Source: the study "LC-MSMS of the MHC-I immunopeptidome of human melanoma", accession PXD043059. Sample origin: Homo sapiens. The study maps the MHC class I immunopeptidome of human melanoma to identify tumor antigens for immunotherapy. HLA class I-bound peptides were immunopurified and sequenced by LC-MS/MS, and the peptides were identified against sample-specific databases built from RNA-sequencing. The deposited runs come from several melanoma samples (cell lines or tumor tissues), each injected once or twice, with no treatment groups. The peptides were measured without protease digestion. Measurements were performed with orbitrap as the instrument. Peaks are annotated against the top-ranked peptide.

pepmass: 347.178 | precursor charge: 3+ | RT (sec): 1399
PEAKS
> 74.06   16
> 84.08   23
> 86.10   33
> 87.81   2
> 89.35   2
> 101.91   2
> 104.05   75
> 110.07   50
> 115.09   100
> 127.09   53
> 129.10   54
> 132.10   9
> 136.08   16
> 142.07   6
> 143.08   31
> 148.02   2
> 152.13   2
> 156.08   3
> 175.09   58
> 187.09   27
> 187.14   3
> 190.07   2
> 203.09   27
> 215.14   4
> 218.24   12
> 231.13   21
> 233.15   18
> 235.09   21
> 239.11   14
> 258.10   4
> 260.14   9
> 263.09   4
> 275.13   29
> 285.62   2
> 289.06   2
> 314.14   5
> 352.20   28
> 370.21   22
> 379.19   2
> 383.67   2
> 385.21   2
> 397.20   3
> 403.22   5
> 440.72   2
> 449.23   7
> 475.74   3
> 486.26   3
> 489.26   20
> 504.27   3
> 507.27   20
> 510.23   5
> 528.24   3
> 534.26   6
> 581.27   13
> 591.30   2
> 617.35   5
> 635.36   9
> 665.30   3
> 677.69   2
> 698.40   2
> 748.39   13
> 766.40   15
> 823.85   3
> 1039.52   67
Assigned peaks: T immonium (74.06) | K-NH3 immonium (84.08) | L/I immonium (86.10) | M immonium (104.05) | H immonium (110.07) | a2+ (115.09) | y1+ (132.10) | b2+ (143.08) | int(AM-CO) (175.09) | int(AM) (203.09) | y2-H2O+ (215.14) | y2+ (233.15) | int(MM-CO) (235.09) | int(HT) (239.11) | int(MK) (260.14) | int(MM) (263.09) | int(HH) (275.13) | y3-H2O+ (352.20) | y3+ (370.21) | int(MKH) (397.20) | int(KHH) (403.22) | y7++ (449.23) | y8-H2O++ (475.74) | y4-H2O+ (489.26) | int(KHHT) (504.27) | y4+ (507.27) | int(MMKH) (528.24) | int(MKHH) (534.26) | y5-H2O+ (617.35) | y5+ (635.36) | y6-H2O+ (748.39) | y6+ (766.40) | p+ (1039.52)
Best match: AAMMKHHTL (confidence 99%)
Intensity explained: 74%; Organism: Homo sapiens; Order not shown by the fragments: none